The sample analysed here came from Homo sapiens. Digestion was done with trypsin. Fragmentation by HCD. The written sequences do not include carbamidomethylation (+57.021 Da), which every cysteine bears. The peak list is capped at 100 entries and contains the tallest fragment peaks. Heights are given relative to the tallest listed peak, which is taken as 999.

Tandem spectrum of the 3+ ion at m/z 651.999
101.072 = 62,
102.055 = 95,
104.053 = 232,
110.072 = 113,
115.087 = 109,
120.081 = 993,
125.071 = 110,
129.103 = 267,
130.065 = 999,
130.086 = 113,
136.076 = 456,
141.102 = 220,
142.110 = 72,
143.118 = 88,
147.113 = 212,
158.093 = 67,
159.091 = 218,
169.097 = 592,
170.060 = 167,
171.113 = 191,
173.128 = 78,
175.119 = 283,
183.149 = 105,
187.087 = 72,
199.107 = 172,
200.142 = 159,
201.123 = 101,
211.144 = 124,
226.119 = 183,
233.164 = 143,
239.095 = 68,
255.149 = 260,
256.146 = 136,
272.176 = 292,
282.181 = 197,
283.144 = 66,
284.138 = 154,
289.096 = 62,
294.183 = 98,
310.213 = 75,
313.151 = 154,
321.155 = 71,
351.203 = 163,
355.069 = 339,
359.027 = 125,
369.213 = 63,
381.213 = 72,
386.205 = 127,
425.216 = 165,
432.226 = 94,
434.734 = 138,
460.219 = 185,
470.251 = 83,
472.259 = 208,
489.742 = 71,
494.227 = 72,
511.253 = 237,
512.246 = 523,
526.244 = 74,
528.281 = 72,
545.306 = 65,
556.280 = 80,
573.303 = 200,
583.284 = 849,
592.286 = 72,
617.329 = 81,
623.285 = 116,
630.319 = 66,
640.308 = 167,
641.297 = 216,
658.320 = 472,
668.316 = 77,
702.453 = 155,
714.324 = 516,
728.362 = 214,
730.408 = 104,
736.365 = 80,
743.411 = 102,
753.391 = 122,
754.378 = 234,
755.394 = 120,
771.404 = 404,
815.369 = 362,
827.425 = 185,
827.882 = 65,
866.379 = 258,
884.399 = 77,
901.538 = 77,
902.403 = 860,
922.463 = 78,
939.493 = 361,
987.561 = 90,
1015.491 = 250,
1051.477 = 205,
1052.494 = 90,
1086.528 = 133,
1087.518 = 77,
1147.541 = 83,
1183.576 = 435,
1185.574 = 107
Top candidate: PTPTNFLPAISTMASSYR (0.99)
Modified residues: none
Monoisotopic mass: 1952.9666 Da
Backbone bonds with an ion: 13 of 17
From protein: Tektin-3 (TEKT3, Q9BXF9)
Position in protein: 17-34
Protein's organism: Homo sapiens
Neutral mass: 1952.975 Da
Peak labels: immonium F 120.08 | y8 902.40 | y5 583.28 | internal-PA 169.10 | y4 512.25 | y6 714.32 | b6 658.32 | immonium Y 136.08 | y11 1183.58 | b7 771.40 | y7 815.37 | b9 939.49 | y1 175.12 | y9 1015.49 | b5 511.25 | b7-NH3 754.38 | immonium M 104.05 | internal-PA-CO 141.10 | b6-NH3 641.30 | internal-NFLP 472.26 | internal-PTNFL 573.30 | internal-LPA 282.18 | a2 171.11 | internal-PTNF 460.22 | b2 199.11 | b6-H2O 640.31 | y3 425.22 | internal-PTN 313.15 | y10 1086.53 | internal-LP 211.14 | b7-H2O 753.39 | internal-LP-CO 183.15 | a7 743.41 | internal-IS 201.12 | b9-NH3 922.46 | internal-IS-CO 173.13 | y8-H2O 884.40 | y11 2+ 592.29 | b5-NH3 494.23 | y2-NH3 321.16 | y1-NH3 158.09 | internal-PAIS 369.21